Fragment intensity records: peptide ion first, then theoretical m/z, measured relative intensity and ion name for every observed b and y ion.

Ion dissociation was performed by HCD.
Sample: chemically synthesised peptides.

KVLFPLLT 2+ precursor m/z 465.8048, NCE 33
120.066;72 = y1
228.171;7 = b2
233.150;27 = y2
293.192;10 = b5 2+
341.255;12 = b3
488.323;77 = b4
585.376;29 = b5
698.460;100 = b6
811.544;19 = b7

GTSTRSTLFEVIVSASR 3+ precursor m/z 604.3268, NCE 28
159.076;3 = b2
175.119;6 = y1
262.151;4 = y2
316.690;4 = y6 2+
333.188;17 = y3
366.224;1 = y7 2+
420.220;61 = y4
476.248;4 = b9 2+
503.257;2 = b5
504.280;2 = y9 2+
519.289;100 = y5
540.770;24 = b10 2+
590.304;22 = b11 2+
632.373;68 = y6
646.846;4 = b12 2+
691.337;8 = b7
731.441;25 = y7
783.436;1 = y14 2+
804.421;20 = b8
826.952;6 = y15 2+
860.484;12 = y8
951.489;13 = b9
1007.552;3 = y9
1080.532;43 = b10
1179.600;27 = b11
1292.684;4 = b12

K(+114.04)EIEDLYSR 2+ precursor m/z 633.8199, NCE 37
175.119;13 = y1
262.151;10 = y2
372.188;11 = b2
425.214;14 = y3
485.272;8 = b3
538.298;55 = y4
653.325;33 = y5
729.341;1 = b5
782.368;54 = y6
842.425;1 = b6
895.452;100 = y7
1024.495;47 = y8

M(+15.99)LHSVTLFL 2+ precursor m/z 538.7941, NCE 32
132.102;80 = y1
261.127;2 = b2
279.170;98 = y2
343.171;6 = b6 2+
398.186;29 = b3
399.713;4 = b7 2+
485.218;26 = b4
584.286;36 = b5
685.334;98 = b6
798.418;100 = b7
945.486;24 = b8

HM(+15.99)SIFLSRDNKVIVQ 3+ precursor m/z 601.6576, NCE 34
147.076;100 = y1
246.145;40 = y2
285.102;27 = b2
359.229;2 = y3
372.134;5 = b3
485.218;7 = b4
552.269;4 = b9 2+
609.290;8 = b10 2+
632.286;6 = b5
659.878;1 = y11 2+
673.338;45 = b11 2+
716.420;2 = y12 2+
722.872;30 = b12 2+
745.370;2 = b6
759.936;3 = y13 2+
779.414;11 = b13 2+
828.948;2 = b14 2+
833.453;2 = y14 2+
1058.595;1 = y9
1103.530;1 = b9

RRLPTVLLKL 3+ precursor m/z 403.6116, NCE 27
132.102;20 = y1
260.197;9 = y2
312.701;3 = b5 2+
313.210;1 = b2
362.235;16 = b6 2+
373.281;1 = y3
392.271;2 = y7 2+
418.777;91 = b7 2+
475.319;100 = b8 2+
539.366;66 = b9 2+
723.462;3 = b6
836.547;7 = b7
949.631;2 = b8

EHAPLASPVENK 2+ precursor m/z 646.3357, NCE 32
147.113;11 = y1
261.156;15 = y2
267.109;92 = b2
338.146;84 = b3
390.198;6 = y3
402.206;2 = b8 2+
477.766;5 = y9 2+
489.267;1 = y4
548.283;2 = b5
581.814;4 = y11 2+
586.320;32 = y5
619.320;4 = b6
673.352;16 = y6
706.352;5 = b7
744.389;15 = y7
857.473;4 = y8
902.473;2 = b9
954.525;100 = y9
1025.563;37 = y10
1031.516;3 = b10